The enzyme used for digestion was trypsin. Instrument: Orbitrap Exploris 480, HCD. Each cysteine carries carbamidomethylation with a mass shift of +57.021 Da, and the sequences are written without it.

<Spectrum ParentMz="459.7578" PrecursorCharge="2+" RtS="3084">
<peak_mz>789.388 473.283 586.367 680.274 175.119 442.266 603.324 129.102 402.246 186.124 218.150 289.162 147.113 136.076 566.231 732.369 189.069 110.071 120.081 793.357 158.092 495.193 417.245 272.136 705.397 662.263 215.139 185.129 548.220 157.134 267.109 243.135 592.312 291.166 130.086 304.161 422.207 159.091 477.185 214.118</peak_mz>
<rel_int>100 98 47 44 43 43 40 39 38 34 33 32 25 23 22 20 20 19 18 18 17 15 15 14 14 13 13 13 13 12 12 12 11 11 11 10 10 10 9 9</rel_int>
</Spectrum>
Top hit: NVIAVMSGK
Estimated confidence: 90%
Close rivals: none
Chemical formula: C39H71N11O12S
Monoisotopic mass: 917.5004 Da
Intensity explained: 16%
Cleavages seen: 5 of 8
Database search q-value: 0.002
Neutral mass: 917.501 Da
Annotated peaks: 147.113 [y(1)], 291.166 [y(3)], 422.207 [y(4)], 592.312 [y(6)], 705.397 [y(7)], 214.118 [b(2)], 129.102 [y(1)-H2O], 130.086 [y(1)-NH3], 186.124 [a(2)]
Probably co-isolated: EHNNANILALGGR/3 at m/z 460.24, with 175.119 [y(1)], 267.109 [b(2)], 289.162 [y(3)], 402.246 [y(4)], 473.283 [y(5)], 495.193 [b(4)], 566.231 [b(5)], 586.367 [y(6)], 680.274 [b(6)], 793.357 [b(7)]